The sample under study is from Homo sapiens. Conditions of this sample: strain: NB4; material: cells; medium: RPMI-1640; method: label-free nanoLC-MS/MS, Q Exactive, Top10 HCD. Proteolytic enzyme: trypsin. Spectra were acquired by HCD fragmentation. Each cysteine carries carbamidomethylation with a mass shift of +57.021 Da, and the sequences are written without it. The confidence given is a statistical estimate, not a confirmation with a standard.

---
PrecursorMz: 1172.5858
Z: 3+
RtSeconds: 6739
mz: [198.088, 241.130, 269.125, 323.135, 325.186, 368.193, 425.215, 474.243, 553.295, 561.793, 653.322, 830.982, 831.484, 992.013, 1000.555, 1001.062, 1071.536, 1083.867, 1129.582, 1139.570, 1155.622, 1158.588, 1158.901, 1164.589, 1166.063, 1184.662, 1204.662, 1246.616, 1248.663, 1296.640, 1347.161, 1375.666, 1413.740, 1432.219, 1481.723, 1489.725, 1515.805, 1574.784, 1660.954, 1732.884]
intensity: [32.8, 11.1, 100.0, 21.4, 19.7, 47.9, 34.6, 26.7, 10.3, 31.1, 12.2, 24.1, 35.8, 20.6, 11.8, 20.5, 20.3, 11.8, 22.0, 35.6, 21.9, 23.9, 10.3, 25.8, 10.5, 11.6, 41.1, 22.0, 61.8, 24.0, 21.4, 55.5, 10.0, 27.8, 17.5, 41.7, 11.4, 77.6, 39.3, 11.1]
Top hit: (carb)-GPAVGIDLGTTYSCVGVFQHGKVEIIANDQGNR (very likely)
Modifications: carbamylation on the N-terminus
Calculated monoisotopic mass: 3514.7263 Da
Mass error: +2.6 ppm
Matched intensity: 54%
Bonds covered: 13 of 32
Protein: Heat shock cognate 71 kDa protein (HSPA8, P11142)
Observed mass: 3514.736 Da
Order not shown by the fragments: G1-P2, T11-Y12, S13-H20, G21-V23, E24-D29, Q30-R33
Marked peaks: b2 (198.09), a3 (241.13), b3 (269.13), internal PAVG (325.19), b4 (368.19), b5 (425.22), y4 (474.24), internal PAVGID (553.30), b7 (653.32), y10 (1129.58), y21^2 (1164.59), y23^2 (1296.64), y24^2 (1347.16), y25^2 (1375.67), y13 (1413.74), y26^2 (1432.22), y27^2 (1489.73), y29^2 (1574.78)